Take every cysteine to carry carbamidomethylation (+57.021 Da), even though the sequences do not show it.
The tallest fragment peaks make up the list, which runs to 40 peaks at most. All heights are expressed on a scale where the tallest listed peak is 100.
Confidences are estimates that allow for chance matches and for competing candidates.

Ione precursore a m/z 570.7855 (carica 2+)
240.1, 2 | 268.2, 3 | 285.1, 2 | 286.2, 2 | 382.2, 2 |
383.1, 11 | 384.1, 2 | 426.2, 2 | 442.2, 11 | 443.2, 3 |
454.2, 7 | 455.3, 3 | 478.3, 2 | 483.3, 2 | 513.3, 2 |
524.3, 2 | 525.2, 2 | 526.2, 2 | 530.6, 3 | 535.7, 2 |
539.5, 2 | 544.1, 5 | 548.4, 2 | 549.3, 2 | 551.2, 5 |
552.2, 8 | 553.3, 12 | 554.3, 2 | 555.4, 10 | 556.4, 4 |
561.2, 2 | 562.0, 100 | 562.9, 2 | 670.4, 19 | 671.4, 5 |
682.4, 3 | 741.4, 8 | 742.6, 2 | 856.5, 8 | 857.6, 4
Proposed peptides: {"KEPAEDPAQR": "95%"}
Molecular formula: C47H77N15O18
Theoretical neutral mass: 1139.5571 Da
Intensity explained: 56%
Bonds covered: 4 of 9
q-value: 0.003
Species: Mus musculus
Order not fixed by the main ion series: K1-E2, P3-A4, P7-R10
Fragment assignments:
442.2	y8 2+
426.2	b4
555.4	b5
670.4	b6
562.0	precursor-H2O 2+
556.4	b5 13C
671.4	b6 13C

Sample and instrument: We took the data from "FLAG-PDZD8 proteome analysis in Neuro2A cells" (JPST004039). The sample was prepared from Mus musculus. The study identifies proteins that associate with PDZD8 in mouse Neuro2A cells. FLAG-PDZD8 complexes were immunopurified from cells stably expressing FLAG-PDZD8 or a control vector, separated by SDS-PAGE and analysed by shotgun proteomics, with proteins found in the control subtracted. Recorded for this sample: strain: Neuro2A; material: cells; extract: anti-FLAG immunoprecipitate. Digestion protease: trypsin. For these measurements the instrument was LTQ Orbitrap. The fragment scans are low resolution (about ±0.5 m/z).